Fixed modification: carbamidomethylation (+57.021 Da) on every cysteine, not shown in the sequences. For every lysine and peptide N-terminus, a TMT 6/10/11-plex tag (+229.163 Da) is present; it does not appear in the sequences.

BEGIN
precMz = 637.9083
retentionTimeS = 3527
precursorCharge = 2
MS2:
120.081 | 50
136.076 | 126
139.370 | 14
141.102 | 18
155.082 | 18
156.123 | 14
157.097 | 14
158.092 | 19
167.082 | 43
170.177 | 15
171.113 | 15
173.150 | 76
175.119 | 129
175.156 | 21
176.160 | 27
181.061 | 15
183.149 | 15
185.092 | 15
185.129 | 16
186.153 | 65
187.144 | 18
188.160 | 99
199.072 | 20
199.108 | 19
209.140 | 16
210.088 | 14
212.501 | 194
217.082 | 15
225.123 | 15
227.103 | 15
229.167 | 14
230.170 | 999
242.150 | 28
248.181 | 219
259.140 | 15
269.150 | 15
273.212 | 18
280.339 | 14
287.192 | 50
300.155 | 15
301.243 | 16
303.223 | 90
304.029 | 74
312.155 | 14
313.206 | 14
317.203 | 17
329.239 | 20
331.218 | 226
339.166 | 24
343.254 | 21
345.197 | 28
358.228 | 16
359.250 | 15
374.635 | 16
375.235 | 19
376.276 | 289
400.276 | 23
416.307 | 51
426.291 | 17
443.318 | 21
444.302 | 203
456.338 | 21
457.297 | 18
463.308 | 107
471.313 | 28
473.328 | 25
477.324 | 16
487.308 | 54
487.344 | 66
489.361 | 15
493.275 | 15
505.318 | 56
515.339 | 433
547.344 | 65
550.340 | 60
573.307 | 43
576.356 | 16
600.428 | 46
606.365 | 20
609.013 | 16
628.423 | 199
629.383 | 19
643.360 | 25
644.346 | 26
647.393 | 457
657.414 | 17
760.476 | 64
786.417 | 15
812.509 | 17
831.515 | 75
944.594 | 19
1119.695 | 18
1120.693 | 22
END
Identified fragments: 376.276 (y1 +K); 463.308 (y2 +S); 550.340 (y3 +S); 647.393 (y4 +P); 760.476 (y5 +L); 831.515 (y6 +A); 944.594 (y7 +I); 331.218 (b1 +T); 444.302 (b2 +I); 515.339 (b3 +A); 628.423 (b4 +L); 812.509 (b6 +PS); 359.250 (y1-NH3); 629.383 (y4-H2O); 426.291 (b2-H2O); 303.223 (a1); 416.307 (a2); 487.344 (a3); 600.428 (a4); 157.097 (internal PS-CO); 167.082 (internal PS-H2O); 185.092 (internal PS); 185.129 (internal IA); 230.170 (whole tag)
Call: TIALPSSK
Reliability: 99%
PTMs: only the fixed ones | Elemental formula: C52[13C]8H105N11[15N]2O16 | Backbone bonds with an ion: 7 of 7 | Protein: WASH complex subunit 2 (Washc2, Q6PGL7) | Organism: Mus musculus | Neutral mass: 1273.802 Da | Stretches of unproven order: none

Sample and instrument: The material is from Mus musculus. Conditions of this sample: material: liver. Protease for the digest: trypsin. Instrument | Q Exactive HF.